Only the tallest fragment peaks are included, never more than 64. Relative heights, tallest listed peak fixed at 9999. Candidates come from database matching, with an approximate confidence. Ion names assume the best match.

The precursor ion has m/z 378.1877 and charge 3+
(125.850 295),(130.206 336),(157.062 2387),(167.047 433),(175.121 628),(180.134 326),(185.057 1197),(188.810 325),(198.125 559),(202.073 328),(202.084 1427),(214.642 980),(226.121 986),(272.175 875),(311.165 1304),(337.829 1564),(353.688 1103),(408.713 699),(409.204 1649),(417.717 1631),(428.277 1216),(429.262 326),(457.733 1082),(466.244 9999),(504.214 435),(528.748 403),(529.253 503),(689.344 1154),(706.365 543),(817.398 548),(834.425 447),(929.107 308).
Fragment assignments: {"y1": 175.121, "y2": 272.175, "y3": 428.277, "y3^2+": 214.642, "y5": 706.365, "y5^2+": 353.688, "y6": 834.425, "y6^2+": 417.717, "y7^2+": 466.244, "y7^3+": 311.165, "b2": 202.084, "y5-NH3": 689.344, "y6-NH3": 817.398, "y6-H2O^2+": 408.713, "y6-NH3^2+": 409.204, "y7-NH3^2+": 457.733, "b2-NH3": 185.057, "internal-PQ-CO": 198.125, "internal-PQ": 226.121, "internal-PQYD": 504.214}
Top candidate: SNPQYDRPR
How sure: secure, 99%
Explained intensity: 79%
Cleavages seen: 6 of 8
Source protein: Protein PRRC2C-like (LOC113493000, A0A7E5VE28)
Location: 1358-1366
Order not fixed by the main ion series: S1-N2, Y5-D6

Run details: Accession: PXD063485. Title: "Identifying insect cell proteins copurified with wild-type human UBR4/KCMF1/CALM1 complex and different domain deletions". The biological source of the sample is Trichoplusia ni. Conditions of this sample: strain: High Five cells; material: purified recombinant human UBR4/KCMF1/CALM1 complex with copurified insect proteins; extract: HisTrap affinity and size-exclusion purification. Digestion of the proteins employed trypsin. For these measurements the instrument was Orbitrap Exploris 480 and fragmentation was done by HCD.